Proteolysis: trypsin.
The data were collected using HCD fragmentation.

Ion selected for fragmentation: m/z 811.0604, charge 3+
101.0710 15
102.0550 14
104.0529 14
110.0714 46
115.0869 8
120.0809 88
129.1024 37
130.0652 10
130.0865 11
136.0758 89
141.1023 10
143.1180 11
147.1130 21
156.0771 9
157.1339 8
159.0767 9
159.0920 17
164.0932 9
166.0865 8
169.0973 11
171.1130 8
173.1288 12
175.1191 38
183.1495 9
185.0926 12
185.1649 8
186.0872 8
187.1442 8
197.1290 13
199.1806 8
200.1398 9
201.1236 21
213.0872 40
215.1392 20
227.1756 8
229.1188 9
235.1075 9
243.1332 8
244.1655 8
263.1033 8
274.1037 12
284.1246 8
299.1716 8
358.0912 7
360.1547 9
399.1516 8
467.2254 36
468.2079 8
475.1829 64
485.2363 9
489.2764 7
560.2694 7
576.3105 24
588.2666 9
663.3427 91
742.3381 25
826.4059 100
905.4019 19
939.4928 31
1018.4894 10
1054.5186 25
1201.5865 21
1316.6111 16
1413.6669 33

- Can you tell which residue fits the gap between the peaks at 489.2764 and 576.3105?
  Subtraction gives 87.0341, which matches the residue mass of serine (S) (87.0320).

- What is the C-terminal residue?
  Arginine, symbol R.

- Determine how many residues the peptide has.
  22 residues in total.

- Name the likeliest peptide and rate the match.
  ELGNAFSADIPDFDLYSSNTVR
Conf.: 90%

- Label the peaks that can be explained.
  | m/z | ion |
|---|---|
| 175.1191 | y1 |
| 489.2764 | y4 |
| 576.3105 | y5 |
| 663.3427 | y6 |
| 826.4059 | y7 |
| 939.4928 | y8 |
| 1054.5186 | y9 |
| 1201.5865 | y10 |
| 1316.6111 | y11 |
| 1413.6669 | y12 |
| 243.1332 | b2 |
| 485.2363 | b5 |
| 905.4019 | b9 |
| 1018.4894 | b10 |
| 467.2254 | b5-H2O |
| 468.2079 | b5-NH3 |
| 102.0550 | a1 |
| 215.1392 | a2 |
| 143.1180 | internal LG-CO |
| 159.0767 | internal SA |
| 171.1130 | internal LG |
| 173.1288 | internal TV-CO |
| 185.0926 | internal PD-CO |
| 186.0872 | internal NA |
| 201.1236 | internal TV |
| 213.0872 | internal PD |
| 229.1188 | internal DI |
| 235.1075 | internal FS |
| 263.1033 | internal DF |
| 274.1037 | internal SAD |
| 360.1547 | internal PDF |
| 475.1829 | internal PDFD |
| 588.2666 | internal PDFDL |
| 120.0809 | immonium F |
| 136.0758 | immonium Y |

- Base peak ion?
  m/z 826.4059 is due to y7, that is, the last 7 residues (YSSNTVR), charge 1+.